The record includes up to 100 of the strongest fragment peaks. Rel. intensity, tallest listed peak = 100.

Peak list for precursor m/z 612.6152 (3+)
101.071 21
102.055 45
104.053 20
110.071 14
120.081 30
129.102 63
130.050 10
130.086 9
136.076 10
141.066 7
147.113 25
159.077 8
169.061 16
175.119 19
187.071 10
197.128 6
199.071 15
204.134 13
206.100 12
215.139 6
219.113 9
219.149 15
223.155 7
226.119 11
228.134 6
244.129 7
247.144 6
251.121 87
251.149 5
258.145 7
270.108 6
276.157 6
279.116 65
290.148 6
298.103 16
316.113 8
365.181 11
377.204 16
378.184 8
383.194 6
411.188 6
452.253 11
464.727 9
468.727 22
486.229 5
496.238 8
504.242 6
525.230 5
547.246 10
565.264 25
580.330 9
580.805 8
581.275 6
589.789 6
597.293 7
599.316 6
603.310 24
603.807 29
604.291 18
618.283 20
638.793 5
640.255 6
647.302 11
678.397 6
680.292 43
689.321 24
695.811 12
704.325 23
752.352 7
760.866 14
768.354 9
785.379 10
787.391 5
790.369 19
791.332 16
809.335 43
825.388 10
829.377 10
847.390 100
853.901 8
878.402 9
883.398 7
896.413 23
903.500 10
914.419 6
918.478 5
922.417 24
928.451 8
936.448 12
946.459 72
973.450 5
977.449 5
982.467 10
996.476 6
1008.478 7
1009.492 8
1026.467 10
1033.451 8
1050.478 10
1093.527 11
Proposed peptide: EGELNDKQLEDGMTEK, firm, 99%
Calculated mass: 1834.8255 Da | Measured neutral mass: 1834.824 Da | Stretches of unproven order: G12-M13
Peak assignments:
147.113 y1
276.157 y2
377.204 y3
565.264 y5
680.292 y6
809.335 y7
922.417 y8
1050.478 y9
589.789 y10++
647.302 y11++
704.325 y12++
760.866 y13++
825.388 y14++
853.901 y15++
187.071 b2
316.113 b3
914.419 b8
129.102 y1-H2O
130.086 y1-NH3
258.145 y2-H2O
1033.451 y9-NH3
581.275 y10-NH3++
638.793 y11-NH3++
695.811 y12-NH3++
752.352 y13-NH3++
169.061 b2-H2O
298.103 b3-H2O
411.188 b4-H2O
525.230 b5-H2O
640.255 b6-H2O
768.354 b7-H2O
896.413 b8-H2O
1009.492 b9-H2O
102.055 a1
159.077 a2
486.229 internal NDKQ
101.071 Q immonium
104.053 M immonium
Apparently also in the isolation window: MFVGTAAQEDR/2 at m/z 612.79, with y1 175.119, b2 279.116, y2 290.148, b3 378.184, y4 547.246, y5 618.283, y6 689.321, y7 790.369, y8 847.390, y9 946.459, y10 1093.527

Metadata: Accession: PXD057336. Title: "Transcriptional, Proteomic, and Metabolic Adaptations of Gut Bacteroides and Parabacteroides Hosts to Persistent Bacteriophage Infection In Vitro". Proteolytic enzyme: trypsin. Fragment spectra were generated by HCD and measured on Orbitrap Exploris 480.